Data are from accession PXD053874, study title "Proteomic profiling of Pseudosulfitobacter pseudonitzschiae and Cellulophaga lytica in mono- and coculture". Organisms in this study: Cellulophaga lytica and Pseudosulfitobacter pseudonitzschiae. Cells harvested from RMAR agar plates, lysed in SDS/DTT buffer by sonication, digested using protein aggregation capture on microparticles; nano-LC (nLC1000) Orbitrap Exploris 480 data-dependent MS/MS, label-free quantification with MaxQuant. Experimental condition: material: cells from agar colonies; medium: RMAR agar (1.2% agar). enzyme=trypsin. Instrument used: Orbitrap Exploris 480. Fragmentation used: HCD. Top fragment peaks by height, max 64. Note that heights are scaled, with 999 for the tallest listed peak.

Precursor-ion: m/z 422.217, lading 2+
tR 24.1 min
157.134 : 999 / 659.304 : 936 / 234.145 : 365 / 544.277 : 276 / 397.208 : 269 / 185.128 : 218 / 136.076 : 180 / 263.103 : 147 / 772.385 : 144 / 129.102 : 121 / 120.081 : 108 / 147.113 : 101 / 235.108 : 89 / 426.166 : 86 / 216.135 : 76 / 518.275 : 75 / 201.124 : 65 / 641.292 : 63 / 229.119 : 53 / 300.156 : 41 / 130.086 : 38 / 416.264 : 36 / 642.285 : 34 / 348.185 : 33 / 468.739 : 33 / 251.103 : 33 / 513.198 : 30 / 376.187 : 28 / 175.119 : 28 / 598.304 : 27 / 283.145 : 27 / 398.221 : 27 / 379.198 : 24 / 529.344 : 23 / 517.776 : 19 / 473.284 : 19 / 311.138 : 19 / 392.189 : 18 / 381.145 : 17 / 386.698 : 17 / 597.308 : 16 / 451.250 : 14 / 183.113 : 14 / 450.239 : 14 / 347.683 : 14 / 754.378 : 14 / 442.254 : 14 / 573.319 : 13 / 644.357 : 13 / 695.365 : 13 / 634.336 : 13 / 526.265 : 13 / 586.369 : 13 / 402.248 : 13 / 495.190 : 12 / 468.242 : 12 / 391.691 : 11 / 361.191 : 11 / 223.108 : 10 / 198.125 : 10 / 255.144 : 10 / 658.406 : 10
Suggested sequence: ALDFYSK, probability 99%
Mods: none
Molecular formula: C40H58N8O12
Calculated mass: 842.4174 Da
Matched intensity: 88%
Cleavages seen: 6 of 6
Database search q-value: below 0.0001
Protein match: Nucleotide sugar dehydrogenase (Celly_2630, F0R9V2)
Location: 180-186
Taxon: Cellulophaga lytica
Precursor neutral mass: 842.419 Da
Fragment annotation: 147.11 -> y1, 234.15 -> y2, 397.21 -> y3, 544.28 -> y4, 659.30 -> y5, 772.39 -> y6, 386.70 -> y6++, 185.13 -> b2, 300.16 -> b3, 129.10 -> y1-H2O, 130.09 -> y1-NH3, 216.14 -> y2-H2O, 379.20 -> y3-H2O, 526.27 -> y4-H2O, 641.29 -> y5-H2O, 754.38 -> y6-H2O, 157.13 -> a2, 201.12 -> int LD-CO, 223.11 -> int YS-CO, 229.12 -> int LD, 235.11 -> int DF-CO, 251.10 -> int YS, 263.10 -> int DF, 283.15 -> int FY-CO, 311.14 -> int FY, 376.19 -> int LDF, 426.17 -> int DFY, 513.20 -> int DFYS, 120.08 -> immonium F, 136.08 -> immonium Y